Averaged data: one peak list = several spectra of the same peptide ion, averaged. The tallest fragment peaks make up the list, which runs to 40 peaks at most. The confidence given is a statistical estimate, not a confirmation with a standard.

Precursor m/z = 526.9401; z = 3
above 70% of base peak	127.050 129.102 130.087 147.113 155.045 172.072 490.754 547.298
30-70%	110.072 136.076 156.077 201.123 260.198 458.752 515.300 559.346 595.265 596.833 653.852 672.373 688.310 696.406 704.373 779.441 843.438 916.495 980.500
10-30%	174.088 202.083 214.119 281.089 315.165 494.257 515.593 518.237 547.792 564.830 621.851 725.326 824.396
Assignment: GNTNVIHM(+15.99)HGELLK 99%
Backbone bonds with an ion: 10 of 13 | Species: Escherichia coli
Annotation: H immonium = 110.072, y1-H2O = 129.102, y1-NH3 = 130.087, y1 = 147.113, b2-NH3 = 155.045, b2 = 172.072, internal NV = 214.119, y2 = 260.198, internal TNV = 315.165, y8-CH4SO²⁺ = 458.752, y8²⁺ = 490.754, y9-CH4SO²⁺ = 515.300, y9²⁺ = 547.298, y9²⁺ isotope = 547.792, y5 = 559.346, y10-CH4SO²⁺ = 564.830, y10²⁺ = 596.833, y11-CH4SO²⁺ = 621.851, y11²⁺ = 653.852, y12-CH4SO²⁺ = 672.373, y6 = 696.406, y12²⁺ = 704.373, y7-CH4SO = 779.441, y7 = 843.438, y8-CH4SO = 916.495, y8 = 980.500

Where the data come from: Sampled organism(s): Escherichia coli. MS/MS fragmentation: HCD.